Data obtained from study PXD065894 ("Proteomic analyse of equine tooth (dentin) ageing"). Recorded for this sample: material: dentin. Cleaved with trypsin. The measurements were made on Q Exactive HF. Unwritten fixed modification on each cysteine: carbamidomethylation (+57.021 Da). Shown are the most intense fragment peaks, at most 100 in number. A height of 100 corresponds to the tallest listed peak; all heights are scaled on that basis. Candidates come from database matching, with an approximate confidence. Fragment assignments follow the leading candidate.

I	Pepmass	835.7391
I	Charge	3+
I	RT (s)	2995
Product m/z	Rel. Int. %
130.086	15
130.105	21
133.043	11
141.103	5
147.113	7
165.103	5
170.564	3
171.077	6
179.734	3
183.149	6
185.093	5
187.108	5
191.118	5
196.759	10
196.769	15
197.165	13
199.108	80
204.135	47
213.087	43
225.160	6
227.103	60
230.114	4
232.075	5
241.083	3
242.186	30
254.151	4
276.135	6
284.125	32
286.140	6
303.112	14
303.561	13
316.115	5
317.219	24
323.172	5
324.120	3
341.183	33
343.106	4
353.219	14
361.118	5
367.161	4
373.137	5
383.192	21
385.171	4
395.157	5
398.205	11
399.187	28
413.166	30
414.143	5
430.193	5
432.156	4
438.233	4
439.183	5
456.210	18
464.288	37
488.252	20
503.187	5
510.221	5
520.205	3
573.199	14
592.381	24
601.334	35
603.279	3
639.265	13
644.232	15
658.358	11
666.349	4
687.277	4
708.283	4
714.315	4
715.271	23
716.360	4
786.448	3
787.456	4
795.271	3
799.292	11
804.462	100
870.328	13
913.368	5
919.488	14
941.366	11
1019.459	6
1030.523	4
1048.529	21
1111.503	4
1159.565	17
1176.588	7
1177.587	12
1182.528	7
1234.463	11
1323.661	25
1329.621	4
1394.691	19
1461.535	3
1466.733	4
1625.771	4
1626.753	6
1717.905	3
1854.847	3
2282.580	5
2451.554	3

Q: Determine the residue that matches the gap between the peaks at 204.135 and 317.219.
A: gap=113.084; residue=leucine or isoleucine (L/I); residue mass=113.084

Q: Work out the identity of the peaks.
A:
804.462  y7
204.135  y2
464.288  y4
601.334  int. PDKFL
341.183  int. PDK
284.125  int. PDA
413.166  int. EPDA
242.186  b2
1323.661  y11
317.219  y3
592.381  y5
1048.529  y9
488.252  int. PDKF
1394.691  y12
456.210  int. DPDK
1159.565  y10-NH3
130.086  y1-NH3
644.232  int. PDAQ[+0.9840]CA
303.112  int. CAA
919.488  y8
573.199  int. PDAQ[+0.9840]C
639.265  int. PEPDAQ[+0.9840]
133.043  C(cam) immonium
658.358  int. PDKFLG
1176.588  y10
1182.528  b11
147.113  y1
225.160  b2-NH3
1019.459  y18++
373.137  int. QED
439.183  int. PEPD
316.115  int. DAQ[+0.9840]
361.118  int. AQ[+0.9840]C
510.221  int. PEPDA
187.108  y2-NH3
1625.771  y14
1329.621  b12
1030.523  y9-H2O
1111.503  b10
432.156  int. AQ[+0.9840]CA
786.448  y7-H2O
520.205  int. FQED

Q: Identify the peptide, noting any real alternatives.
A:
1. LKPEPDAQ[+0.9840]CAAFQEDPDKFLGK (probable)

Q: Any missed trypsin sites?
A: Missed after K18; count 1.

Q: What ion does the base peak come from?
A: The peak at m/z 804.462 comes from y7, that is, the last 7 residues (PDKFLGK), charge 1+.